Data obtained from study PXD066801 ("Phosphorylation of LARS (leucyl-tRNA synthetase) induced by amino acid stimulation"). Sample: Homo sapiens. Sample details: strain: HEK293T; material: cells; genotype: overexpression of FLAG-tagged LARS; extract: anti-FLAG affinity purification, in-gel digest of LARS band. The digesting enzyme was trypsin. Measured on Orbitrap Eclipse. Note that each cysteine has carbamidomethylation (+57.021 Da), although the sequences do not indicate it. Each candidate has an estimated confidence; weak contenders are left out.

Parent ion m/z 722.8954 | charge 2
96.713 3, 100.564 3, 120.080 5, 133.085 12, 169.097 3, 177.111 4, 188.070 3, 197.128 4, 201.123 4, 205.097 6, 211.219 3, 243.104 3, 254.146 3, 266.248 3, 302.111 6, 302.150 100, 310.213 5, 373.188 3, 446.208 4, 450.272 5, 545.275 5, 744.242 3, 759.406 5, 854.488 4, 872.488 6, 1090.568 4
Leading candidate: VTASGFPVILSAPW
Reliability: 0.90
PTMs: none; Formula: C70H105N15O18; Explained intensity: 74%; Bonds covered: 6 of 13; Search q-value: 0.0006; Protein: Beta-hexosaminidase subunit beta (HEXB, P07686); Species: Homo sapiens; Peptide ends: one end was not made by the enzyme
Assignments:
205.097,y1
302.150,y2
373.188,y3
201.123,b2
759.406,b8
872.488,b9
254.146,b3-H2O
545.275,b6-H2O
854.488,b9-H2O
169.097,internal AP
197.128,internal PV
310.213,internal PVI
120.080,F immonium